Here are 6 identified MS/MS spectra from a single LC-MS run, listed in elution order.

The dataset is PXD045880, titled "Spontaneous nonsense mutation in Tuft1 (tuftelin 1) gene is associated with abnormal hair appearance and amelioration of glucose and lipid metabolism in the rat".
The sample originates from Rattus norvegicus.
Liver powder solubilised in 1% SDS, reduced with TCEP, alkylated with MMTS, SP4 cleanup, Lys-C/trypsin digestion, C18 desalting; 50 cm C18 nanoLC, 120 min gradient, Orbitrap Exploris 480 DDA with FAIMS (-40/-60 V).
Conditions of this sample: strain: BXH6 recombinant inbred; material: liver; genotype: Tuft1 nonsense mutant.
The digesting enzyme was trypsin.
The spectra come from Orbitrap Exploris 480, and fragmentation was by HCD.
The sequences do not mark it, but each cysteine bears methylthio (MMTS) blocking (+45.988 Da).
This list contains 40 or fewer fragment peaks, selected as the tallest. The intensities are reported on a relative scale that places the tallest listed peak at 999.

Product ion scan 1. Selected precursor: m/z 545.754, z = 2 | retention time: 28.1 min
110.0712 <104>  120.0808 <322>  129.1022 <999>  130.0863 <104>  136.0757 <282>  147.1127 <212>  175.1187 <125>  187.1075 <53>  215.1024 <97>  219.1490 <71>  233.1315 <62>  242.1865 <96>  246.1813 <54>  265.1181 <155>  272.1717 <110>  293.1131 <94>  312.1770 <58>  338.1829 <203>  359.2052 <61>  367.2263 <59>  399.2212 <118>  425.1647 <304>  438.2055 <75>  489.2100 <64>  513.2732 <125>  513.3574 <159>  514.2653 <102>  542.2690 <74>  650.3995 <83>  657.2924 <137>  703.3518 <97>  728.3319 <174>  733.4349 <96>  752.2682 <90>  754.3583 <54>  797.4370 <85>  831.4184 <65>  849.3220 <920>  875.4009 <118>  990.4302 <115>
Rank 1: LKPCEDSPR
How sure: almost certain, 99%
Modifications: only the fixed ones; Formula: C44H75N13O15S2; Explained intensity: 28%; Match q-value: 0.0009; Source protein: Myosin light chain kinase, smooth muscle (Mylk, D3ZFU9); Species: Rattus norvegicus; Measured neutral mass: 1089.493 Da
Annotated peaks: 175.12 is y1 | 242.19 is b2 | 272.17 is y2 | 359.21 is y3 | 425.16 is y7++ | 489.21 is y8++ | 752.27 is y6 | 849.32 is y7

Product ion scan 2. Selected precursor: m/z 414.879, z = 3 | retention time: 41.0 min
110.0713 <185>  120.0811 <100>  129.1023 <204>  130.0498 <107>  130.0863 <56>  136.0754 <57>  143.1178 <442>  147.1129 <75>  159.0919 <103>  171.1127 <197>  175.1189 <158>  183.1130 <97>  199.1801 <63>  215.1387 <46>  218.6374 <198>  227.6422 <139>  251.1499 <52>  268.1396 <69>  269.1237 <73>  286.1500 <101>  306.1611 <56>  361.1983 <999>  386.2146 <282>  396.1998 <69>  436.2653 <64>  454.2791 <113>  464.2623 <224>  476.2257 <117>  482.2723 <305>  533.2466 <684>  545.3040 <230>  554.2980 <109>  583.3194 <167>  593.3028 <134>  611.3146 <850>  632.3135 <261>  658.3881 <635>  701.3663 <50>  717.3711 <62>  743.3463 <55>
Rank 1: ERPVEVGDWR
How sure: almost certain, 99%
Modifications: none; Formula: C54H83N17O17; Explained intensity: 56%; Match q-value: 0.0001; Source protein: Troponin I, slow skeletal muscle (Tnni1, P13413); Species: Rattus norvegicus; Measured neutral mass: 1241.615 Da
Annotated peaks: 159.09 is immonium W | 175.12 is y1 | 268.14 is b2-H2O | 269.12 is b2-NH3 | 286.15 is b2 | 306.16 is b5++ | 361.20 is y2 | 454.28 is a4 | 464.26 is b4-H2O | 476.23 is y3 | 482.27 is b4 | 533.25 is y4 | 583.32 is a5 | 593.30 is b5-H2O | 611.31 is b5 | 632.31 is y5 | 743.35 is y6-H2O

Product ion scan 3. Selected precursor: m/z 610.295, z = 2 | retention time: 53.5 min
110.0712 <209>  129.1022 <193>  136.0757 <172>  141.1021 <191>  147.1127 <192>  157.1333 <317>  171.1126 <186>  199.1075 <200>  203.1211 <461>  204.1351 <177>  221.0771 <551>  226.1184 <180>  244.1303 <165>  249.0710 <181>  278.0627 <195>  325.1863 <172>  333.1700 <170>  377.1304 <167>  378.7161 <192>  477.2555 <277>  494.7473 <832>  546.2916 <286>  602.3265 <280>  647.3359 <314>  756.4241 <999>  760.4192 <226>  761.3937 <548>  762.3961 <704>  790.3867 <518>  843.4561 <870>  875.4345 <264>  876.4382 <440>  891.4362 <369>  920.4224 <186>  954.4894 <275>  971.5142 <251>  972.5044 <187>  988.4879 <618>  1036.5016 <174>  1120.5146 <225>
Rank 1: VCQSPINVEGK
How sure: almost certain, 99%
Modifications: only the fixed ones; Formula: C50H86N14O17S2; Explained intensity: 38%; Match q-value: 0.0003; Source protein: Type 1 phosphatidylinositol 4,5-bisphosphate 4-phosphatase (Pip4p1, Q5PPM8); Species: Rattus norvegicus; Measured neutral mass: 1218.575 Da
Annotated peaks: 129.10 is y1-H2O | 147.11 is y1 | 204.14 is y2 | 221.08 is a2 | 249.07 is b2 | 325.19 is int PIN | 377.13 is b3 | 378.72 is y7++ | 477.26 is y9-H2O++ | 546.29 is y5 | 756.42 is y7 | 843.46 is y8 | 954.49 is y9-NH3 | 971.51 is y9 | 1120.51 is y10
Likely co-fragmented peptide: MVPTGMGAGLER [z=2] - 602.33 is y6 | 790.39 is y8 | 891.44 is y9 | 988.49 is y10

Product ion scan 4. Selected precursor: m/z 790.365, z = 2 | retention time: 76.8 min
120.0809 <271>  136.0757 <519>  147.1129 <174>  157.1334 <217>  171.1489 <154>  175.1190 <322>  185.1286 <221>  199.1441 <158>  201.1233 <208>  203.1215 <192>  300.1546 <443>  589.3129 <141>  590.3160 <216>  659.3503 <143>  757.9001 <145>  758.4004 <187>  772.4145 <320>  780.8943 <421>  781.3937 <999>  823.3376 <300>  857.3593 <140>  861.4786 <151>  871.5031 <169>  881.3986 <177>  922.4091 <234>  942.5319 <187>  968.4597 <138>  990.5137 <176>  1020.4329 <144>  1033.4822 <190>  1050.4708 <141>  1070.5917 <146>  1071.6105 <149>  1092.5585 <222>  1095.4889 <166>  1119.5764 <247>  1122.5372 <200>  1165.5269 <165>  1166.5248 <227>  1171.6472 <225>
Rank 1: VMEGLQVGNECLNK
How sure: highly likely, 90%
Modifications: only the fixed ones; Formula: C64H110N18O22S3; Explained intensity: 11%; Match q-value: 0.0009; Source protein: Charged multivesicular body protein 6 (Chmp6, A0A8I6AQ75); Species: Rattus norvegicus; Measured neutral mass: 1578.715 Da
Annotated peaks: 147.11 is y1 | 203.12 is a2 | 823.34 is y7 | 922.41 is y8 | 1050.47 is y9

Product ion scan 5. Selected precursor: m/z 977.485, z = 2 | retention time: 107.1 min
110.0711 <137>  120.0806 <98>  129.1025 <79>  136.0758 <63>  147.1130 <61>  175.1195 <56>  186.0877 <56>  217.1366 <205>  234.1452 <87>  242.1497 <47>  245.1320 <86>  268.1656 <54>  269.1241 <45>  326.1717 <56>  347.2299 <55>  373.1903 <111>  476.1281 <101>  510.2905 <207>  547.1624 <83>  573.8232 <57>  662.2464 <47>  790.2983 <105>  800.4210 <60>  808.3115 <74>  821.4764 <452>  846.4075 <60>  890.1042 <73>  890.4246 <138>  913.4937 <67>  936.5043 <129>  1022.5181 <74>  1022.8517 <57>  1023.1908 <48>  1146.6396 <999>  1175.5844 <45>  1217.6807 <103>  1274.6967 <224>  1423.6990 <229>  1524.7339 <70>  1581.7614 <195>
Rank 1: MLQGTCGAPIDPTIYLSK
How sure: almost certain, 99%
Modifications: only the fixed ones; Formula: C85H140N20O26S3; Explained intensity: 77%; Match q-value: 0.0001; Measured neutral mass: 1952.955 Da
Annotated peaks: 129.10 is y1-H2O | 136.08 is immonium Y | 147.11 is y1 | 186.09 is int QG | 217.14 is a2 | 234.15 is y2 | 242.15 is int LQ | 245.13 is b2 | 326.17 is int PID | 347.23 is y3 | 373.19 is b3 | 510.29 is y4 | 573.82 is y10++ | 662.25 is b6-H2O | 790.30 is b8-H2O | 808.31 is b8 | 821.48 is y7 | 846.41 is y16-H2O++ | 936.50 is y8 | 1146.64 is y10 | 1217.68 is y11 | 1274.70 is y12 | 1423.70 is y13 | 1524.73 is y14 | 1581.76 is y15

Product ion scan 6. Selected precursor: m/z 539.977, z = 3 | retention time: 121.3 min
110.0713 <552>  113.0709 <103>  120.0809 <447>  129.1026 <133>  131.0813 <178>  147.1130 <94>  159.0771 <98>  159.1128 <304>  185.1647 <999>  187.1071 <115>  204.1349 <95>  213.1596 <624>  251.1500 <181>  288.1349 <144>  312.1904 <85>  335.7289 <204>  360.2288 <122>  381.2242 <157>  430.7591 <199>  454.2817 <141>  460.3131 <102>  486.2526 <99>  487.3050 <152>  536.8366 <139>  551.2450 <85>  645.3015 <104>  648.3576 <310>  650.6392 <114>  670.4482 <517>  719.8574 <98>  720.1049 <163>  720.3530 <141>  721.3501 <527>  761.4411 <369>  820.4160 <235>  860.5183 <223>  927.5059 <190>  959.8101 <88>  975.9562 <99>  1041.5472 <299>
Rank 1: IVFVPGCSVPLTIVK
How sure: highly likely, 90%
Modifications: only the fixed ones; Formula: C76H128N16O18S2; Explained intensity: 37%; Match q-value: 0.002; Source protein: Arginine--tRNA ligase, cytoplasmic (Rars1, P40329); Species: Rattus norvegicus; Measured neutral mass: 1616.909 Da
Annotated peaks: 120.08 is immonium F | 129.10 is y1-H2O | 147.11 is y1 | 185.16 is a2 | 213.16 is b2 | 312.19 is int PLT | 335.73 is y6++ | 360.23 is b3 | 460.31 is y4 | 670.45 is y6
Likely co-fragmented peptide: SVLDAAQIVGLNCLR [z=3] - 187.11 is b2 | 486.25 is b5 | 551.25 is y4 | 721.35 is y6 | 820.42 is y7